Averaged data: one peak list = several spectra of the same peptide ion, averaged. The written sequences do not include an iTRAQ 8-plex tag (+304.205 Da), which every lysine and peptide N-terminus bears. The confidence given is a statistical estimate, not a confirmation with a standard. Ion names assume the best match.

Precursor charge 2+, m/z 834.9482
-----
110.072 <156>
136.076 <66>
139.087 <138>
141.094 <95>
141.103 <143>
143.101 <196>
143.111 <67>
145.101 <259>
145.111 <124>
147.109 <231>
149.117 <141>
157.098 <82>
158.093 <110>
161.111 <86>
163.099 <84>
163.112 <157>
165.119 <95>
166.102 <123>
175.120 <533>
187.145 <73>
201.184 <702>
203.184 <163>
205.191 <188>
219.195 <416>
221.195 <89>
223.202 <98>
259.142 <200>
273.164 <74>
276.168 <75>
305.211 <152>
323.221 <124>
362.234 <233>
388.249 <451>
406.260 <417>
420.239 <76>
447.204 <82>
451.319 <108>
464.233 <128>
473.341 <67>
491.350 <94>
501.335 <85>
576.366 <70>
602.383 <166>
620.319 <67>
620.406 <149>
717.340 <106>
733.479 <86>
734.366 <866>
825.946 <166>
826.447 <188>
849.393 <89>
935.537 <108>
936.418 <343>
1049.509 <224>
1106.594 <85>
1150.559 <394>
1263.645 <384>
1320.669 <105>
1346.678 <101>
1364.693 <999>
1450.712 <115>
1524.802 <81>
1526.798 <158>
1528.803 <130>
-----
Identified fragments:
mz,ion
734.366,y7
175.120,y1
406.260,b1
1150.559,y11
1263.645,y12
936.418,y9
1049.509,y10
259.142,y2-NH3
826.447,precursor-NH3 2+
825.946,precursor-H2O 2+
602.383,b3-H2O
305.211,whole tag
464.233,y4
158.093,y1-NH3
935.537,b6
717.340,y7-NH3
491.350,a2
849.393,y8
733.479,b4
501.335,b2-H2O
1106.594,b8
447.204,y4-NH3
157.098,int(GV)
276.168,y2
620.319,y6
Leading candidate: TLTISDNGVGMTR
ID confidence: 0.99
PTMs: only the fixed ones; Formula: C62[13C]7H121N20[15N]O24S; Monoisotopic mass: 1667.8819 Da; Intensity explained: 43%; Taxon: Escherichia coli; Stretches of unproven order: G10-M11

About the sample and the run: The sample comes from Escherichia coli. Note that fragmentation was by HCD.